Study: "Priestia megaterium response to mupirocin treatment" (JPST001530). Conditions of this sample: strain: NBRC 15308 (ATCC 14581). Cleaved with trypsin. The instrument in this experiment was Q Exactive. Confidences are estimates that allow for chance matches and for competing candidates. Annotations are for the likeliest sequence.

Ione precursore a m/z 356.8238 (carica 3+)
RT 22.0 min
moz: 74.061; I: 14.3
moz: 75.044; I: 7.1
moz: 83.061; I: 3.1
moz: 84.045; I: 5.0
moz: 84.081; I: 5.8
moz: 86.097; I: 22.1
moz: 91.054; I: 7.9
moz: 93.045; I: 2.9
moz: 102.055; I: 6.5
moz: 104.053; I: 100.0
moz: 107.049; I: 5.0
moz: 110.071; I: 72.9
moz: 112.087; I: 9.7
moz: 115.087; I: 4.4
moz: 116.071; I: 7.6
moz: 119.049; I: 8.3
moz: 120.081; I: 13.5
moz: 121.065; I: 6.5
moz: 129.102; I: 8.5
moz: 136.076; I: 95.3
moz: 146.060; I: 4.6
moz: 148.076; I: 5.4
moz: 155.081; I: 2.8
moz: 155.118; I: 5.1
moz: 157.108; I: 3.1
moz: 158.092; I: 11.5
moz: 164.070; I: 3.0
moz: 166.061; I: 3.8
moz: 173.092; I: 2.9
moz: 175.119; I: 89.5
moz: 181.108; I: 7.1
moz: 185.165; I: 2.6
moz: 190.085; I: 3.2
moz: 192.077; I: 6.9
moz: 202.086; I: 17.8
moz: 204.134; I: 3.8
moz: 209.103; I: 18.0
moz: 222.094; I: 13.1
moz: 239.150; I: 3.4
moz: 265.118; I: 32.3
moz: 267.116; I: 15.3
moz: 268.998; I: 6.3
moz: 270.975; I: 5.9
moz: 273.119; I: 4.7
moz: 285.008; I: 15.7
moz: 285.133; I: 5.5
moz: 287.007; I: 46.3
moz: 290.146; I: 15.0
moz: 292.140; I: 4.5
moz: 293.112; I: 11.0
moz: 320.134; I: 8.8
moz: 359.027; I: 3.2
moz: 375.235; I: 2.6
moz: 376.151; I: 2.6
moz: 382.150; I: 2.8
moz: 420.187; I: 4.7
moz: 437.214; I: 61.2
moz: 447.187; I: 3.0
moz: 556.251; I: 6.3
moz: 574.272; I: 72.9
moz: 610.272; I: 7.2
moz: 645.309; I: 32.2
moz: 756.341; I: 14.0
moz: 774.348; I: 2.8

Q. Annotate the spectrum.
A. 175.119: y1 +R, 290.146: y2 +D, 437.214: y3 +F, 574.272: y4 +H, 645.309: y5 +A, 774.348: y6 +E, 157.108: y1-H2O, 158.092: y1-NH3, 273.119: y2-NH3, 420.187: y3-NH3, 756.341: y6-H2O, 267.116: a2, 181.108: AH-CO internal, 209.103: AH internal, 265.118: YE-CO internal, 285.133: HF internal, 293.112: YE internal, 84.045: immonium E-H2O, 102.055: immonium E, 104.053: immonium M, 110.071: immonium H, 112.087: immonium R-NH3, 120.081: immonium F, 136.076: immonium Y

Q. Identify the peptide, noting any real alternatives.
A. MYEAHFDR
Confidence in the match: 99%

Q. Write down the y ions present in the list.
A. y1, y2, y3, y4, y5 and y6.

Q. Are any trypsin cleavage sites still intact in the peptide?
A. None.

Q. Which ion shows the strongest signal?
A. The m/z 104.053 peak is immonium M, meaning the immonium ion of methionine.